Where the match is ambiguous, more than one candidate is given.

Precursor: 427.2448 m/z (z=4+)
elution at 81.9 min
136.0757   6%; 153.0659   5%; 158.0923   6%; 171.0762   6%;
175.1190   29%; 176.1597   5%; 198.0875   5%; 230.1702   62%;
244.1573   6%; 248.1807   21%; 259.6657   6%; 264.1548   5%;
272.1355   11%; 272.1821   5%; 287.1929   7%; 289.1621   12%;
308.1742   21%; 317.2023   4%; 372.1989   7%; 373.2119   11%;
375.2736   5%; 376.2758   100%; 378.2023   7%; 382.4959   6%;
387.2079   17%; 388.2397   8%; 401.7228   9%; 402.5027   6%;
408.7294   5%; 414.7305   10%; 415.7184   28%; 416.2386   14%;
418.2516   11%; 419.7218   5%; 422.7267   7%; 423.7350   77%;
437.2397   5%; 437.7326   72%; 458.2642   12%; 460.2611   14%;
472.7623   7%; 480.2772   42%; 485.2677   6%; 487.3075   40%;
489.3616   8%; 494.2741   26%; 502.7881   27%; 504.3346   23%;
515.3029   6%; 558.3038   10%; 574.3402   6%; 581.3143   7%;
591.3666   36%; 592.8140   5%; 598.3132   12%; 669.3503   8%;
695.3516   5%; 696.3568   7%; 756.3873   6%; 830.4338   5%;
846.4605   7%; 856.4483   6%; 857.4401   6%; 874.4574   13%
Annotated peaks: intact tag (230.1702) | y2-NH3^2 (244.1573) | internal RD (272.1355) | b3^2 (308.1742) | y1 (376.2758) | b5-H2O^2 (378.2023) | b5^2 (387.2079) | b6^2 (437.7326) | b7-H2O^2 (485.2677) | y2-NH3 (487.3075) | b7^2 (494.2741) | y2 (504.3346) | b8^2 (558.3038) | y3-NH3 (574.3402) | y3 (591.3666) | b9-H2O^2 (592.8140) | b3-NH3 (598.3132) | b4-NH3 (669.3503) | b5-NH3 (756.3873) | a6 (846.4605) | b6-H2O (856.4483) | b6 (874.4574)
Rank 1: [+229.1629]-NRDASTLQSQK[+229.1629] (99%)
Modified residues: a TMT 6/10/11-plex tag on the N-terminus and a TMT 6/10/11-plex tag on K11
Molecular formula: C65[13C]8H126N20[15N]2O24
Matched intensity: 51%
Bonds covered: 7 of 10
Neutral mass: 1704.950 Da
Order taken from the database: N1-D3, A4-S5

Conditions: Organism of origin: Homo sapiens. The protease used was trypsin. Instrument: Q Exactive; fragmentation: HCD.